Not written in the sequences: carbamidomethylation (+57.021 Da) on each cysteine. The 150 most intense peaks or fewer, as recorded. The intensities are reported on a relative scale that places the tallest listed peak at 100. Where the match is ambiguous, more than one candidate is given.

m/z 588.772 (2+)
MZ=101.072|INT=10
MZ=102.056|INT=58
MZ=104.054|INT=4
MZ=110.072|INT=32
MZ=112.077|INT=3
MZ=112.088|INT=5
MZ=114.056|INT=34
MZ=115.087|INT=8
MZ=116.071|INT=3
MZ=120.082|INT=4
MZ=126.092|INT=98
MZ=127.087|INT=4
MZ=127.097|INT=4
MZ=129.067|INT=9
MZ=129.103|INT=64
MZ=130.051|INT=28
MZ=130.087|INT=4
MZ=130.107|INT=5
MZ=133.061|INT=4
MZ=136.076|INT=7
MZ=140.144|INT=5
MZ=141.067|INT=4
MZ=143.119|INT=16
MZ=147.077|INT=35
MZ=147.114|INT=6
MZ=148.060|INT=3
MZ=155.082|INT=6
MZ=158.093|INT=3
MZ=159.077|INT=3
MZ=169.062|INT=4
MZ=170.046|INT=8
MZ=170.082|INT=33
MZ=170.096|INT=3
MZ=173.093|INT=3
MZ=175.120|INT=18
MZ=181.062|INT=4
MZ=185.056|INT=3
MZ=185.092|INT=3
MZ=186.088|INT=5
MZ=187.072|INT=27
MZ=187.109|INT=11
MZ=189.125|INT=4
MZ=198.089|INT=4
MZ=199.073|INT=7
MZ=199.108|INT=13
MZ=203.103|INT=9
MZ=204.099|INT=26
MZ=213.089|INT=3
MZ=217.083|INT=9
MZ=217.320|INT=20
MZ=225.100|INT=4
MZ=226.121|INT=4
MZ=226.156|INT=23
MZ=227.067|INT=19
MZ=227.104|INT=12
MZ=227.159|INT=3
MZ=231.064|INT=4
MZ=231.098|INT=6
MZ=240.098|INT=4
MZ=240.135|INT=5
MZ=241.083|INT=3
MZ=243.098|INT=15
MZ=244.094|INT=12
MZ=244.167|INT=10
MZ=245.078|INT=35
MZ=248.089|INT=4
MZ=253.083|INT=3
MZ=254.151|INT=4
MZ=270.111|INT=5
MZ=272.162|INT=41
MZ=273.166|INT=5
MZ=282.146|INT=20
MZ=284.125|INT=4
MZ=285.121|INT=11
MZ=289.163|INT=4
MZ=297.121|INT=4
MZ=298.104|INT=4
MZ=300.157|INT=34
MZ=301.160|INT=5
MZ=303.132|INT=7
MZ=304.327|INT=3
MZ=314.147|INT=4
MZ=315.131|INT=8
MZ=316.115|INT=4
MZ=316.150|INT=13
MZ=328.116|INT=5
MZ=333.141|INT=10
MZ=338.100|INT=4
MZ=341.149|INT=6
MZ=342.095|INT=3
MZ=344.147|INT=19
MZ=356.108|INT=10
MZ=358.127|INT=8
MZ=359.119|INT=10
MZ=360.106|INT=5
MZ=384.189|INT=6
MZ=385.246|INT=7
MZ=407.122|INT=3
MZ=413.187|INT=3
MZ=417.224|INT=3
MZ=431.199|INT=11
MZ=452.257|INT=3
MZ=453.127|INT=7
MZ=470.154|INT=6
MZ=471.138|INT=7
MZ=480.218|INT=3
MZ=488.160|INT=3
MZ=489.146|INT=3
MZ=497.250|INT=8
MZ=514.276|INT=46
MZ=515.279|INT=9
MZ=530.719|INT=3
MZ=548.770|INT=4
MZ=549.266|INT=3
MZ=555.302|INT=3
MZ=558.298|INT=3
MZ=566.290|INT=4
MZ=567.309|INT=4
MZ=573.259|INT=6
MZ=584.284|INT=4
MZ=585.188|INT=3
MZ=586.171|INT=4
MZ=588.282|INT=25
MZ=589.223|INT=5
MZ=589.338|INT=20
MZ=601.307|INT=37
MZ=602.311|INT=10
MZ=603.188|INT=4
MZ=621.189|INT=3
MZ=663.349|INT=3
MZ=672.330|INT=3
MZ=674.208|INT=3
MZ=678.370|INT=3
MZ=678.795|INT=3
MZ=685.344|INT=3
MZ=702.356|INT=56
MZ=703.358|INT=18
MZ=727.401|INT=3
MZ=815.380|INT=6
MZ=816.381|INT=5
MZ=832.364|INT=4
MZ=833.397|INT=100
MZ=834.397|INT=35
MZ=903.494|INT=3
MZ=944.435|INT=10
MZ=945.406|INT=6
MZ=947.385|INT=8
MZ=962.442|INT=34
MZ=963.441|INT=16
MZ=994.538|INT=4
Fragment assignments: 175.12 is y1 | 289.16 is y2 | 417.22 is y3 | 514.28 is y4 | 601.31 is y5 | 702.36 is y6 | 833.40 is y7 | 962.44 is y8 | 344.15 is b2 | 158.09 is y1-NH3 | 497.25 is y4-NH3 | 584.28 is y5-NH3 | 815.38 is y7-H2O | 944.44 is y8-H2O | 945.41 is y8-NH3 | 187.11 is a1 | 316.15 is a2 | 101.07 is Q immonium | 102.06 is E immonium | 104.05 is M immonium | 112.09 is R-NH3 immonium | 515.28 is y4 iso1 | 602.31 is y5 iso1 | 703.36 is y6 iso1 | 816.38 is y7-H2O iso1 | 834.40 is y7 iso1 | 963.44 is y8 iso1
Assignment: K[Malonyl]EMTSPQNR
Certainty: 99%
Mods: malonylation on K1; Theoretical neutral mass: 1175.5241 Da; Share of listed intensity explained: 32%; Bonds covered: 8 of 8; Neutral mass: 1175.529 Da; Order not fixed by the main ion series: none

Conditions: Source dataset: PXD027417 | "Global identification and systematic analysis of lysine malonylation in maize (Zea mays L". The sample is from Zea mays. Digestion was done with trypsin. Instrument: Q Exactive Plus (fragmentation by HCD).